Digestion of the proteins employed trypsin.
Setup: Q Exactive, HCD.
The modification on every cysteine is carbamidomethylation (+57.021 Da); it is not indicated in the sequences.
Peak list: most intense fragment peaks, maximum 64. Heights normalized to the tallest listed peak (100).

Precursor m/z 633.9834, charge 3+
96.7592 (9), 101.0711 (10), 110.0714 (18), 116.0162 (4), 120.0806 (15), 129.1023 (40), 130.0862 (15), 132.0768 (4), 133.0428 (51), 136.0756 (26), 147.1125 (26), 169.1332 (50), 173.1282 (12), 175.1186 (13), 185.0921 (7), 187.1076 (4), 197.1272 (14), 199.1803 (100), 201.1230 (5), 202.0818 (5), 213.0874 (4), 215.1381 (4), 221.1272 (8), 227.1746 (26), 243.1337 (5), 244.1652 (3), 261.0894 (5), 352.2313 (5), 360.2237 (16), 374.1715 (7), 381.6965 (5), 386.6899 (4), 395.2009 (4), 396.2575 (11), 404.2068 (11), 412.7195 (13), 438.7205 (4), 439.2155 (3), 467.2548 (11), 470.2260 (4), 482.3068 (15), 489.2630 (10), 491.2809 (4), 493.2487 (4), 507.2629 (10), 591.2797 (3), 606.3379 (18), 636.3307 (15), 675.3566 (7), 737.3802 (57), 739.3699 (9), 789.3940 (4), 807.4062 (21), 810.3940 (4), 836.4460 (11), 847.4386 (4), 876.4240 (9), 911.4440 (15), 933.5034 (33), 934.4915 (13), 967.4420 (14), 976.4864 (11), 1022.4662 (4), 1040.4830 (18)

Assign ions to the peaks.
147.1125 → y1 +K
360.2237 → y3 +NV
489.2630 → y4 +E
636.3307 → y5 +F
737.3802 → y6 +T
836.4460 → y7 +V
933.5034 → y8 +P
467.2548 → y8²⁺
507.2629 → b5
606.3379 → b6 +V
807.4062 → b8 +SN
404.2068 → b8²⁺
967.4420 → b9 +C
129.1023 → y1-H2O
130.0862 → y1-NH3
675.3566 → b7-H2O
789.3940 → b8-H2O
395.2009 → b8-H2O²⁺
101.0711 → imm Q
110.0714 → imm H
120.0806 → imm F
133.0428 → imm C(cam)

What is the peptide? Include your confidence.
LGQHAVSNCPVTFENVK [firm]